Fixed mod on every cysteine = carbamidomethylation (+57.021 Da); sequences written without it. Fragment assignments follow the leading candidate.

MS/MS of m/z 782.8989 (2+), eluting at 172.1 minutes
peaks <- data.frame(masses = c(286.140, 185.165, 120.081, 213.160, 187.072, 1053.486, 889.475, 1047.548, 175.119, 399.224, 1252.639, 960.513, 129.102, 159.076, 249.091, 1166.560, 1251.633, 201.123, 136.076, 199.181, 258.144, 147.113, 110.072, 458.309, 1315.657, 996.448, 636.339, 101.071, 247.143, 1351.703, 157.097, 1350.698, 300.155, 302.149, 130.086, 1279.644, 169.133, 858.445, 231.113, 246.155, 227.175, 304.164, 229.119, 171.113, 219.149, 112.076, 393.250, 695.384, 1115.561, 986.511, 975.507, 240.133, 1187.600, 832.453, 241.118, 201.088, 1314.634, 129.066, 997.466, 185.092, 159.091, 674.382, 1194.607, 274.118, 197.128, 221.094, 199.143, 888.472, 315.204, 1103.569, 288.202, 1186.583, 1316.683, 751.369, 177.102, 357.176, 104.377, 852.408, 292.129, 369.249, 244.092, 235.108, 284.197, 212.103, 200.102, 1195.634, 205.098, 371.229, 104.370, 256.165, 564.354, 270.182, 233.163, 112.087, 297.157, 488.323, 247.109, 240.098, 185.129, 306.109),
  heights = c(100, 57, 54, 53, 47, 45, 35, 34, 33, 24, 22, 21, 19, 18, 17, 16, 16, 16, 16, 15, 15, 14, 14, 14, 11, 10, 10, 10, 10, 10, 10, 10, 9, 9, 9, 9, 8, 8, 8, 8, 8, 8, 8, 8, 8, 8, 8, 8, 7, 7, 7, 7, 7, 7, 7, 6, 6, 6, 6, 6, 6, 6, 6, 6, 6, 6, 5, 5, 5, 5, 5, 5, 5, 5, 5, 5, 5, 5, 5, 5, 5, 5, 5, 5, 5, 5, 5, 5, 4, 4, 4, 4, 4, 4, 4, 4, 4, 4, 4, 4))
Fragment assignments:
* 147.113 = y(1)
* 393.250 = y(3)
* 636.339 = y(5)
* 751.369 = y(6)
* 852.408 = y(7)
* 1053.486 = y(10)
* 1166.560 = y(11)
* 1279.644 = y(12)
* 187.072 = b(2)
* 286.140 = b(3)
* 399.224 = b(4)
* 129.102 = y(1)-H2O
* 130.086 = y(1)-NH3
* 159.076 = a(2)
* 258.144 = a(3)
* 371.229 = a(4)
* 284.197 = internal AVL
* 120.081 = Imm-F
Top hit: DAVLLGGSTDNEFVK
Certainty: 0.99
PTMs: none; Formula: C68H109N17O25; Bonds covered: 9 of 14; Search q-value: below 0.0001; Protein: Alkyl hydroperoxide reductase C (L490_3592, A0ABR4RPL5); Location: 75-89; Protein's organism: Bordetella bronchiseptica; Measured neutral mass: 1563.783 Da; Stretches of unproven order: D1-A2, G6-S8, N11-E12, F13-V14
Likely also present: IVVGFSAGGTTDVIAR [z=2] - y(1) 175.119, b(2) 213.160, y(2) 246.155, b(4) 369.249, y(4) 458.309, y(6) 674.382, y(8) 832.453, b(10) 889.475, y(10) 960.513, y(11) 1047.548, y(12) 1194.607, y(13) 1251.633, y(14) 1350.698

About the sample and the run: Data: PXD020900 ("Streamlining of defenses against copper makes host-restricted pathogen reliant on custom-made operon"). Sample organism: Bordetella bronchiseptica. Conditions of this sample: material: cells; medium: Stainer-Scholte medium. For digestion, trypsin was used. The instrument used was Q Exactive.